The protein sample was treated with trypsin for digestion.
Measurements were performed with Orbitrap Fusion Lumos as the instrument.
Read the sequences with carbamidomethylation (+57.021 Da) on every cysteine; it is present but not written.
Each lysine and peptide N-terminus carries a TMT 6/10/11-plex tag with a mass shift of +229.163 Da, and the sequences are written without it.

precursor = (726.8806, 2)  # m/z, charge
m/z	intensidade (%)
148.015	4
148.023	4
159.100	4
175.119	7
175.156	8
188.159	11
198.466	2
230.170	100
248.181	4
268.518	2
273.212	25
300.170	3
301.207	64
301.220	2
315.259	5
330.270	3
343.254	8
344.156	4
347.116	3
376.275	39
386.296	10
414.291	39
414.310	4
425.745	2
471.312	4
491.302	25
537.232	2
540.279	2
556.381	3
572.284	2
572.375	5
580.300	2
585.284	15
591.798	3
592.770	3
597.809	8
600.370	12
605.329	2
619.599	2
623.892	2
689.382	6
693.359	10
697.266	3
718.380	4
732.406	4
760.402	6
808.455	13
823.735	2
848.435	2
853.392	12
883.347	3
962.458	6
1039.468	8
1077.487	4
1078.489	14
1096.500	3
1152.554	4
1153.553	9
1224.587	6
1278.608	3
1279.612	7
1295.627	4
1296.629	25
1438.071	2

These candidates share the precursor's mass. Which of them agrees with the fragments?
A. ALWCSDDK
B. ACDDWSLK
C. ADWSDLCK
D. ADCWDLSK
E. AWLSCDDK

Answer: A, ALWCSDDK. In terms of matched b and y ions, the counts are 12 for A, 4 for B, 4 for C, 4 for D and 8 for E.

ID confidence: confident, 99%
Ion assignments: {"230.170": "whole tag", "273.212": "a1", "300.170": "internal-LW", "301.207": "b1", "347.116": "internal-WC", "376.275": "y1", "386.296": "a2", "414.291": "b2", "491.302": "y2", "572.375": "a3", "600.370": "b3", "693.359": "y4", "732.406": "a4", "760.402": "b4", "853.392": "y5", "962.458": "b6", "1039.468": "y6", "1077.487": "b7", "1152.554": "y7"}